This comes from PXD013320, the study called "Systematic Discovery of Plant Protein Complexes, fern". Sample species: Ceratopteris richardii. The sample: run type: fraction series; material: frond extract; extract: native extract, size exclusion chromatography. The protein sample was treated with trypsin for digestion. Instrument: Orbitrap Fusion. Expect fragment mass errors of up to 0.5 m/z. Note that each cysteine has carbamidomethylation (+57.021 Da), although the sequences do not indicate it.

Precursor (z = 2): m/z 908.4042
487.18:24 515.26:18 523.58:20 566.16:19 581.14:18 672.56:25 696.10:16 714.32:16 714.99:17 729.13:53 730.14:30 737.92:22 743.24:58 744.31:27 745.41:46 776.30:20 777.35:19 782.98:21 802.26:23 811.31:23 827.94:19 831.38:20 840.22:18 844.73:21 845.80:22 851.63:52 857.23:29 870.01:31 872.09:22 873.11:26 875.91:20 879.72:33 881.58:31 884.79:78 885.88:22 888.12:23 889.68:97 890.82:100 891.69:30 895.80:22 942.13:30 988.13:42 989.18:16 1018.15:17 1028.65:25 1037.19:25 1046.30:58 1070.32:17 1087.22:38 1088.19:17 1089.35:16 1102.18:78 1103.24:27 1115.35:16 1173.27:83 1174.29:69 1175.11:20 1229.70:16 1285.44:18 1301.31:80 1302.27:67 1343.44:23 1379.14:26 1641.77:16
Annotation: y4 (566.16), y5 (729.13), y6 (857.23), y7 (988.13), y8 (1102.18), y9 (1173.27), y10 (1301.31), y12²⁺ (743.24), b10 (1087.22), y6-NH3 (840.22), b7-H2O (696.10), b9-NH3 (942.13), b10-NH3 (1070.32), y5+i (730.14), y7+i (989.18), b10+i (1088.19), y8+i (1103.24), y9+i (1174.29), y10+i (1302.27)
Leading candidate: SENALQANMQYEFDR (confidence 99%)
Molecular formula: C76H114N22O28S
Calculated monoisotopic mass: 1814.7894 Da
Explained intensity: 38%
Cleavages seen: 8 of 14
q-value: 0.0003
Order not fixed by the main ion series: S1-N3, A4-L5, E12-R15